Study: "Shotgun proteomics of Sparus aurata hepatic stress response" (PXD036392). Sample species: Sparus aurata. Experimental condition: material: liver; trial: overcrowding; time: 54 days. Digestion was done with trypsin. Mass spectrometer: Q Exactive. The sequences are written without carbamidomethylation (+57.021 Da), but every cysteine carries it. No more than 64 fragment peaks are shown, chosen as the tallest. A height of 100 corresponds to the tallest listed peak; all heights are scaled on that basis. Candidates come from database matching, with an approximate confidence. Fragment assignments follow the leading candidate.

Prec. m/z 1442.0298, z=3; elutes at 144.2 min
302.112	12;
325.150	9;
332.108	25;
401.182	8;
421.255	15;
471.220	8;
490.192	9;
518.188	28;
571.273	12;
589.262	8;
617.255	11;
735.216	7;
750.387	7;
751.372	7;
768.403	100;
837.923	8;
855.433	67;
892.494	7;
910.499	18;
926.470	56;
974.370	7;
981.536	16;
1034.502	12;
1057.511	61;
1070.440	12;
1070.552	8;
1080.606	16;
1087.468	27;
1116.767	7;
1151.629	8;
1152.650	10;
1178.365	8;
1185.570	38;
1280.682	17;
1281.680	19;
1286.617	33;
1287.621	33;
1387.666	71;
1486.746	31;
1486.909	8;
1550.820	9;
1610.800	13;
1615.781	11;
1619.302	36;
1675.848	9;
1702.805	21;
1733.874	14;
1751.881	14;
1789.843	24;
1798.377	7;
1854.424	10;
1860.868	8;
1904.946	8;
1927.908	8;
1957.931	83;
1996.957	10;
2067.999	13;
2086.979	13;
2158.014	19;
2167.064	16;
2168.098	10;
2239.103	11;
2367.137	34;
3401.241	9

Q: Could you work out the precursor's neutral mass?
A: 4323.068 Da, the result of (m/z minus 1.00728) times 3.

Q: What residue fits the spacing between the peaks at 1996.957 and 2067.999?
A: That is a gap of 71.042, so it matches alanine (A) (residue mass 71.037).

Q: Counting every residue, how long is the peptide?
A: Length: 39 residues.

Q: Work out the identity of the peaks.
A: y3 (421.255), y6 (768.403), y7 (855.433), y8 (926.470), y9 (1057.511), y10 (1185.570), y11 (1286.617), y12 (1387.666), y13 (1486.746), y14 (1615.781), y15 (1702.805), y16 (1789.843), y17 (1860.868), y18 (1957.931), y19 (2086.979), y20 (2158.014), y30(2+) (1619.302), y31(2+) (1675.848), y34(2+) (1854.424), b3 (332.108), b4 (518.188), b5 (617.255), b9 (1087.468), b17 (1996.957), b18 (2067.999), b18(2+) (1034.502), b19 (2167.064), b21 (2367.137), y6-H2O (750.387), y6-NH3 (751.372), y30-NH3(2+) (1610.800), b9-NH3 (1070.440), a4 (490.192), a5 (589.262), internal-DW (302.112), internal-DWV (401.182), internal-DQNL (471.220), internal-PASSEV (571.273), y11 M+1 (1287.621)

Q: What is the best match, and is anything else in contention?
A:
1) SEDWVDQNLPLTERELAAVAEPASSEVTTQMASPSYFVR (0.99)